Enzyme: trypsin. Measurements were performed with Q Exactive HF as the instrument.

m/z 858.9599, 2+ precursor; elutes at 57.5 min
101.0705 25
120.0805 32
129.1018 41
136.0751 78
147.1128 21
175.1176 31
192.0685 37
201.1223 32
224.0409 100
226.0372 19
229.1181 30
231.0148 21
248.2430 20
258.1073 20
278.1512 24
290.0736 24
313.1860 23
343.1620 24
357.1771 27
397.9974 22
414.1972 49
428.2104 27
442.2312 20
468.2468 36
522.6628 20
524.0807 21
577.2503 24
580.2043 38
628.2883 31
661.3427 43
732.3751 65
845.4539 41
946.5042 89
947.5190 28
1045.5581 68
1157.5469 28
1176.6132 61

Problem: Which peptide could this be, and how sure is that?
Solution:
1. VEQALMVTIAGVAAGMR - 99%

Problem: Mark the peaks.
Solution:
m/z 101.0705: imm Q
m/z 175.1176: y1
m/z 201.1223: a2
m/z 229.1181: b2
m/z 313.1860: internal QAL
m/z 357.1771: b3
m/z 428.2104: b4
m/z 661.3427: y7
m/z 732.3751: y8
m/z 845.4539: y9
m/z 946.5042: y10
m/z 1176.6132: y12

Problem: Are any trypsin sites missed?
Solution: None were missed.

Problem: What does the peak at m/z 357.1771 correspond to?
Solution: The signal at m/z 357.1771 is annotated b3: the first 3 residues (VEQ), charge 1+.

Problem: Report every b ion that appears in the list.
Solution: b2, b3 and b4.

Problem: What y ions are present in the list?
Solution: y1, y7, y8, y9, y10 and y12.